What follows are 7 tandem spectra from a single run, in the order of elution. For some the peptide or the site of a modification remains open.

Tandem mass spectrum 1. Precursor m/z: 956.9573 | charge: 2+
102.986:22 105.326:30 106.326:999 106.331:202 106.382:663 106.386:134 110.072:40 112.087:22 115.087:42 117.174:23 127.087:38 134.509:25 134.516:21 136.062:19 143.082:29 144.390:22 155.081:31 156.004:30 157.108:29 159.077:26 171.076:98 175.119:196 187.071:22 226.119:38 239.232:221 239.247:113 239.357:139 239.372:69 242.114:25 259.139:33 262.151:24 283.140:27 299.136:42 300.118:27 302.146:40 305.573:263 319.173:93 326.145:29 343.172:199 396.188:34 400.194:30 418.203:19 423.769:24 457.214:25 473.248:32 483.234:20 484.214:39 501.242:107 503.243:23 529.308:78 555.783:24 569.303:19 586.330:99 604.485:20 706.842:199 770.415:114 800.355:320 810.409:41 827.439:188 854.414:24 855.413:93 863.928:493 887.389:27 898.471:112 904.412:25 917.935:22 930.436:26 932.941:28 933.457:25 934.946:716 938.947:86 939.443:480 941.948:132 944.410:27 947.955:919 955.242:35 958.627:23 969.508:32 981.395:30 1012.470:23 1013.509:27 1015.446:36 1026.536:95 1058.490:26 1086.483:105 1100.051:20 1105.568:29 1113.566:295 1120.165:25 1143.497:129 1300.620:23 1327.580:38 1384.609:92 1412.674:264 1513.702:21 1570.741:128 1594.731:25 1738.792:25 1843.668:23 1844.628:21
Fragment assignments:
112.09	imm. R-NH3
115.09	AA-CO internal
127.09	GP-CO internal
143.08	AA internal
155.08	GP internal
157.11	y1-H2O
159.08	a2
171.08	P[Oxidation]G internal
175.12	y1
187.07	b2
226.12	AGP internal
242.11	GPS internal
262.15	y2
299.14	GPSG internal
300.12	P[Oxidation]GE internal
302.15	y3-NH3
319.17	y3
326.15	b3-NH3
343.17	b3
400.19	b4
473.25	a5
483.23	b5-H2O
484.21	b5-NH3
501.24	b5
529.31	y5
569.30	y6-NH3
586.33	y6
706.84	y16(2+)
770.42	y8
800.36	b8
810.41	y9-NH3
827.44	y9
855.41	y19-NH3(2+)
863.93	y19(2+)
887.39	b9
898.47	y10
944.41	b10
947.96	precursor-H2O(2+)
969.51	y11
1015.45	b11
1026.54	y12
1058.49	a12
1086.48	b12
1113.57	y13
1143.50	b13
1327.58	b15
1384.61	b16
1412.67	y16
1570.74	y18
1594.73	b18
1738.79	b20
Top hit: GERGTP[Oxidation]GESGAAGPSGPIGSR (confidence 0.70)

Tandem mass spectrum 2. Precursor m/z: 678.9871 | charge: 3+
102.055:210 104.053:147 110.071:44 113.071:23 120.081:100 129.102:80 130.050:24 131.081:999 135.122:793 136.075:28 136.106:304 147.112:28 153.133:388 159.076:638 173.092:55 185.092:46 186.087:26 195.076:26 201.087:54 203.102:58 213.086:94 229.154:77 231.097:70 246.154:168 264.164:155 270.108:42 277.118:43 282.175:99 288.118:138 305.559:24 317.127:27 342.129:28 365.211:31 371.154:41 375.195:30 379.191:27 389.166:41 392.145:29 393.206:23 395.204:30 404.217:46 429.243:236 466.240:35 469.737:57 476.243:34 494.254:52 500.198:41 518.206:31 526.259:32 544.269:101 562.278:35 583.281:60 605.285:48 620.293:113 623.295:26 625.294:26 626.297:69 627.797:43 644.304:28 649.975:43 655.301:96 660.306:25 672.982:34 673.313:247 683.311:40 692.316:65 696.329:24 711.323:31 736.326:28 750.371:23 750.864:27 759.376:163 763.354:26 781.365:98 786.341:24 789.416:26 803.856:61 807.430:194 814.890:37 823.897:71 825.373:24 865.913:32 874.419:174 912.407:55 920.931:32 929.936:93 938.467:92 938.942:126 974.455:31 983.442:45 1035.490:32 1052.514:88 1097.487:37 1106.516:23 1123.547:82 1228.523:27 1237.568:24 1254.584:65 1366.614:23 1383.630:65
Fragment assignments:
102.06	imm. E
104.05	imm. M
120.08	imm. F
131.08	a2
135.12	y1-H2O
136.11	y1-NH3
153.13	y1
159.08	b2
173.09	AE-CO internal
186.09	AN internal
201.09	AE internal
203.10	ET-CO internal
213.09	ET-H2O internal
231.10	ET internal
264.16	y2-H2O
270.11	b3-H2O
277.12	FE internal
282.18	y2
288.12	b3
317.13	MAN internal
365.21	TEK[Label:13C(6)] internal
371.15	b4-H2O
375.20	EK[Label:13C(6)]E-H2O internal
379.19	K[Label:13C(6)]ED internal
389.17	b4
392.15	EDF internal
393.21	EK[Label:13C(6)]E internal
395.20	K[Label:13C(6)]EM internal
404.22	y6(2+)
429.24	y3
466.24	K[Label:13C(6)]EMA internal
469.74	y7(2+)
494.25	ETEK[Label:13C(6)] internal
500.20	b5-H2O
518.21	b5
526.26	y4-H2O
544.27	y4
562.28	y9(2+)
583.28	y14(3+)
626.30	y15(3+)
627.80	y10(2+)
649.98	y16(3+)
655.30	y5-H2O
672.98	precursor-H2O(3+)
673.31	y5
683.31	y11-H2O(2+)
692.32	y11(2+)
750.37	y12-H2O(2+)
750.86	y12-NH3(2+)
759.38	y12(2+)
763.35	b7-H2O
781.37	b7
789.42	y6-H2O
803.86	b14(2+)
807.43	y6
814.89	y13-H2O(2+)
823.90	y13(2+)
865.91	y14-NH3(2+)
874.42	y14(2+)
912.41	b8
929.94	y15-H2O(2+)
938.47	y7
938.94	y15(2+)
974.46	y16(2+)
983.44	b9
1035.49	y8-NH3
1052.51	y8
1097.49	b10
1106.52	y9-NH3
1123.55	y9
1228.52	b11
1237.57	y10-NH3
1254.58	y10
1366.61	y11-NH3
1383.63	y11
Top hit: SAETEK[Label:13C(6)]EMANMK[Label:13C(6)]EDFEK[Label:13C(6)] (confidence 0.99)

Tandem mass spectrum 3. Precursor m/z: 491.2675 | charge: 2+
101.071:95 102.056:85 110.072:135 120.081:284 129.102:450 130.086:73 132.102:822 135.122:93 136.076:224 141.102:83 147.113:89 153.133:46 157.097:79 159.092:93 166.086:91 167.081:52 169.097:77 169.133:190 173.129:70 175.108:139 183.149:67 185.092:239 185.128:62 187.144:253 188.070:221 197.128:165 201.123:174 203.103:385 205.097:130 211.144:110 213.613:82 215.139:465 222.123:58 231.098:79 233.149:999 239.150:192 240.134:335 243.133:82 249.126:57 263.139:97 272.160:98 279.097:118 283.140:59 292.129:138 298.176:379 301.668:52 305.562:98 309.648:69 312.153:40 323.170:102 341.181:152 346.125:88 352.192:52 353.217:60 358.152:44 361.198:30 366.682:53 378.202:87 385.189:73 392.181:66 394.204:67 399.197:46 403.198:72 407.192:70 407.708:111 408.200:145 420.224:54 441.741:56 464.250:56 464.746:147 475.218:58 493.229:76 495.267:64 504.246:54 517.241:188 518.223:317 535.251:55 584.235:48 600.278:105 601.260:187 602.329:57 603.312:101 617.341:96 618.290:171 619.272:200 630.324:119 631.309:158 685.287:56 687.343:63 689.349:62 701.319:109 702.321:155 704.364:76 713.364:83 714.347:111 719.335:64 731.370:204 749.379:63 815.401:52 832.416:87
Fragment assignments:
101.07	a1
132.10	y1
136.08	imm. Y
215.14	y2-H2O
233.15	y2
239.15	b2-H2O
240.13	b2-NH3
366.68	b6-NH3(2+)
392.18	YDI internal
403.20	b3-NH3
407.19	KYD internal
420.22	b3
493.23	YDIT internal
517.24	b4-H2O
518.22	b4-NH3
535.25	b4
630.32	b5-H2O
631.31	b5-NH3
731.37	b6-H2O
749.38	b6
832.42	b7-H2O
Top hit: QKYDITTL (confidence 0.98)

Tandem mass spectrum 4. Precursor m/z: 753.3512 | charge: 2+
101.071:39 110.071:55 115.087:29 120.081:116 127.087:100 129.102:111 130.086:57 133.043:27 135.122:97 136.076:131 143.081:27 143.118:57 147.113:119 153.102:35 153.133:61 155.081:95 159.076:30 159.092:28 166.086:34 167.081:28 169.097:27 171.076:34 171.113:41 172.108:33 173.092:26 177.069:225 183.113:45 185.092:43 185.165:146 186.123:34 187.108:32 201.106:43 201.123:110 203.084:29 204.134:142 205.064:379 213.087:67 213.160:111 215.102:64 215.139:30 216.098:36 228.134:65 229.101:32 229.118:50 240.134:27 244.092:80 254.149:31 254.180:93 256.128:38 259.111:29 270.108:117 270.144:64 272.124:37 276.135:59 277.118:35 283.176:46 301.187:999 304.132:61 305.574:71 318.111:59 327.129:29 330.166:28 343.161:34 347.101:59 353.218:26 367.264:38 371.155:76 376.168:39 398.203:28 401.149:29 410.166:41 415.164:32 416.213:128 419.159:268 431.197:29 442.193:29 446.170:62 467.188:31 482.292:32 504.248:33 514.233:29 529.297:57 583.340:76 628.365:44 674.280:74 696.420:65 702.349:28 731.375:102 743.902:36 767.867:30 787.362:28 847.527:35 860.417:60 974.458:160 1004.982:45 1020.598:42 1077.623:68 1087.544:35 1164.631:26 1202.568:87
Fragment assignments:
127.09	PG-CO internal
129.10	y1-H2O
130.09	y1-NH3
147.11	y1
155.08	PG internal
177.07	a2
185.09	DP-CO internal
185.17	VL-CO internal
186.12	y2-H2O
187.11	y2-NH3
201.12	DI-CO internal
203.08	CV internal
204.13	y2
205.06	b2
213.09	DP internal
213.16	VL internal
215.10	VD internal
216.10	NE-CO internal
228.13	IN internal
229.12	DI internal
244.09	NE internal
270.11	DPG internal
276.14	a3
283.18	y3-H2O
301.19	y3
304.13	b3
318.11	CVD internal
343.16	DIN internal
347.10	NEC internal
398.20	y4-H2O
401.15	b4-H2O
416.21	y4
419.16	b4
431.20	CVDI internal
446.17	NECV internal
514.23	b5-H2O
529.30	y5
628.37	y6
731.38	y7
860.42	y8
974.46	y9
1087.54	y10
1202.57	y11
Top hit: TCVDINECVLDPGK (confidence 0.99)

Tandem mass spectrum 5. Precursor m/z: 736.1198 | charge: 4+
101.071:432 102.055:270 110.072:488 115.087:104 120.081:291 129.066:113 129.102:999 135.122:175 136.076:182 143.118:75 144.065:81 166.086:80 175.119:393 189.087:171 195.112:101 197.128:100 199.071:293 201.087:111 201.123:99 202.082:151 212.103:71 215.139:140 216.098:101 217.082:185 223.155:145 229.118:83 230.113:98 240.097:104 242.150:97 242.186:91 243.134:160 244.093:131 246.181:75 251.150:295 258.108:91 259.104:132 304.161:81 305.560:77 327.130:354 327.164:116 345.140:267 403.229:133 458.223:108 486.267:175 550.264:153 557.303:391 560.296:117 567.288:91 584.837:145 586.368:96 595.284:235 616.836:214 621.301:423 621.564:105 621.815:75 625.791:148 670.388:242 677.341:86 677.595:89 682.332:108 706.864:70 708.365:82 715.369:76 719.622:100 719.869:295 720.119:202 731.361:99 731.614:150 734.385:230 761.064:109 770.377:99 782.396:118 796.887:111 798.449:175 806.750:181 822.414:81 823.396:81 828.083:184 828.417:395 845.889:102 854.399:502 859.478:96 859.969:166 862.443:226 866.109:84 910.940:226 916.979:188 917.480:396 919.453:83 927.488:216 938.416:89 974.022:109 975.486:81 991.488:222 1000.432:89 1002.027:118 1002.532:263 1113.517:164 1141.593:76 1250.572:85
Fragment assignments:
101.07	imm. Q
102.06	imm. E
110.07	imm. H
175.12	y1
189.09	a2
199.07	b2-H2O
217.08	b2
304.16	y2
327.13	b3-H2O
345.14	b3
403.23	y3
458.22	b4
486.27	y4-CH4SO
550.26	y4
557.30	y5-CH4SO
560.30	y9(2+)
567.29	a5
584.84	y10-CH4SO(2+)
595.28	b5
616.84	y10(2+)
621.30	y5
670.39	y6-CH4SO
706.86	y24(4+)
708.37	b6
719.62	precursor-CH4SO(4+)
719.87	precursor-CH4SO(4+) M+1
720.12	precursor-CH4SO(4+) M+2
731.36	precursor-NH3(4+)
731.61	precursor-NH3(4+) M+1
734.39	y6
782.40	y20(3+)
796.89	b14(2+)
798.45	y7-CH4SO
823.40	b7
828.08	y21(3+)
828.42	y21(3+) M+1
845.89	b15-NH3(2+)
854.40	b15(2+)
862.44	y7
910.94	b16(2+)
927.49	y8-CH4SO
938.42	b8
991.49	y8
Top hit: DTQLHLDDALRGQEDLKEQLAM[Oxidation]VER at M+2 (confidence 0.99)

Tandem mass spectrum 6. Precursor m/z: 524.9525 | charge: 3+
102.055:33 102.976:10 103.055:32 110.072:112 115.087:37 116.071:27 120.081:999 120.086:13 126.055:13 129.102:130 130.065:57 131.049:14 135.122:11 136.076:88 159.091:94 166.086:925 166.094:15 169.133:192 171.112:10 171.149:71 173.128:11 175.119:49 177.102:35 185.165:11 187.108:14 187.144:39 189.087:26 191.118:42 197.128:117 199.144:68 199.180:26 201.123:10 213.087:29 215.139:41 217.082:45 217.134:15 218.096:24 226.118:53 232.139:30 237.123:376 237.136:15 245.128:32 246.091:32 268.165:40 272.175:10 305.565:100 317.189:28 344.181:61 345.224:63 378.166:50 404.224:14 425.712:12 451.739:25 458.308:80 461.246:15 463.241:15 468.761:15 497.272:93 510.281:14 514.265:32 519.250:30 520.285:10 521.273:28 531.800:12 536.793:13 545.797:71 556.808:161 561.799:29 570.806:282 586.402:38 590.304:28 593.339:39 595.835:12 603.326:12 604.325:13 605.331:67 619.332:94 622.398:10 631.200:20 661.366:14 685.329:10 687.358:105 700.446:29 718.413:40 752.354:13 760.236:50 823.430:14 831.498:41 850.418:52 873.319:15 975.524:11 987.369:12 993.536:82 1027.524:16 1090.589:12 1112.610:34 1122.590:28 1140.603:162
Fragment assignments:
102.06	imm. E
110.07	imm. H
120.08	imm. F
166.09	y1
169.13	PV-CO internal
171.11	LG internal
187.14	TL-CO internal
197.13	PV internal
215.14	TL internal
217.13	FP-CO internal
237.12	y2
237.14	VH internal
245.13	FP internal
268.17	PVA internal
344.18	ETL internal
468.76	b8(2+)
497.27	b9(2+)
561.80	b10-H2O(2+)
570.81	b10(2+)
593.34	b5
619.33	b11(2+)
823.43	b7
975.52	b9-H2O
993.54	b9
1112.61	a10
1122.59	b10-H2O
1140.60	b10
Top hit: LKDVHETLGFPVAF (confidence 0.99)

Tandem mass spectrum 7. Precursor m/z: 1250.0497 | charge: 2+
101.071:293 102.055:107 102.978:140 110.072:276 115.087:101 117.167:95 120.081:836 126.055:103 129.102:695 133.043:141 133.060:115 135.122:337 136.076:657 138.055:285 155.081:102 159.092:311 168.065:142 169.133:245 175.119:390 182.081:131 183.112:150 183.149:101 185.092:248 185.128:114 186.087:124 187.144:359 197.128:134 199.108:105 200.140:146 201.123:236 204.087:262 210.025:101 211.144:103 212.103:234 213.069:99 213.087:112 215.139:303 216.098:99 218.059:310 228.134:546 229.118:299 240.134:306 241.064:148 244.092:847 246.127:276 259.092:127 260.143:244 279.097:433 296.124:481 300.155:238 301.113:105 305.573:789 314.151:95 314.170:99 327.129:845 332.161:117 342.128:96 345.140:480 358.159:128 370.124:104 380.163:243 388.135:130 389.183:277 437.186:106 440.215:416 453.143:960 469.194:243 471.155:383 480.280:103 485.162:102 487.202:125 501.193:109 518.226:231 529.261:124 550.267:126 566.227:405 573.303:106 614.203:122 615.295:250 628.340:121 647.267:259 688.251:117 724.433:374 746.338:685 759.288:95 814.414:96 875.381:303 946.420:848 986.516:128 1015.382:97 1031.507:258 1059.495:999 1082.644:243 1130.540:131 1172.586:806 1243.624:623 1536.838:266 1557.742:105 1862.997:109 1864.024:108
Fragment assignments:
101.07	imm. Q
102.06	imm. E
133.04	imm. C(cam)
136.08	imm. Y
182.08	y1
260.14	b2
279.10	y2-NH3
296.12	y2
300.16	VEA internal
314.17	EAL internal
358.16	EEV internal
370.12	EEE-H2O internal
388.14	EEE internal
389.18	b3
487.20	EEEV internal
518.23	b4
647.27	b5
746.34	b6
875.38	b7
946.42	b8
1031.51	a9
1059.50	b9
1172.59	b10
1243.62	b11
1557.74	b14
Top hit: MKEEEVEALLAGQEDSNGC[Carbamidomethyl]INY (confidence 0.99)

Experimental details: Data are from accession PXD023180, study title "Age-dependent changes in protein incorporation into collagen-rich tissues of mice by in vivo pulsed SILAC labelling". Species of origin: Mus musculus. Bone/cartilage: DTT/IAA, 4 M GuHCl, trypsin; plasma and cryomilled skin: urea/SDS extraction, methanol/chloroform precipitation, trypsin; C18 SPE. Nano-LC (50 cm EASY-Spray, 60 min gradient) on Orbitrap Fusion Lumos or Q Exactive HF. Experimental condition: treatment: pulsed SILAC heavy lysine diet. Enzyme: trypsin. Ions fragmented via HCD.